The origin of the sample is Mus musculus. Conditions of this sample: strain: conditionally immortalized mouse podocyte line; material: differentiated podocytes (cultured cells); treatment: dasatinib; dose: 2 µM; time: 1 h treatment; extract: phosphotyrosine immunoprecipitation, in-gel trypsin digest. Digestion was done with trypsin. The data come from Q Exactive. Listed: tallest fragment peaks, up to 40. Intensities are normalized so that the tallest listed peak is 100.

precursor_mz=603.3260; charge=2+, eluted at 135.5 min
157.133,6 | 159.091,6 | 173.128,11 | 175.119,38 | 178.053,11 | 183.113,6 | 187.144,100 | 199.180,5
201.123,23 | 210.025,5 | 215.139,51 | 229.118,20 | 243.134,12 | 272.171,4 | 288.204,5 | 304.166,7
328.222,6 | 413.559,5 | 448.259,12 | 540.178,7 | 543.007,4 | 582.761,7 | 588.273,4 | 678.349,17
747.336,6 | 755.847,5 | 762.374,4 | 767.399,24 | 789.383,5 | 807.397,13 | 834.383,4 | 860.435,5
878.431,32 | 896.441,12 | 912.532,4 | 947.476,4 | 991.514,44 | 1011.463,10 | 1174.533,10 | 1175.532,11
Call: TILAETEGMLK [99%]
Monoisotopic mass: 1204.6373 Da | Precursor mass error: +0.1 ppm | Bond coverage: 5 of 10 | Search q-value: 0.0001 | Protein match: Ribosome-binding protein 1 (Rrbp1, Q99PL5) | Protein positions: 1332-1342 | Measured neutral mass: 1204.637 Da | Order not shown by the fragments: T1-I2, T6-E7, G8-K11
Peak labels:
- y4, 448.26
- y6, 678.35
- y7, 807.40
- y8, 878.43
- y9, 991.51
- b2, 215.14
- b3, 328.22
- y7-H2O, 789.38
- a2, 187.14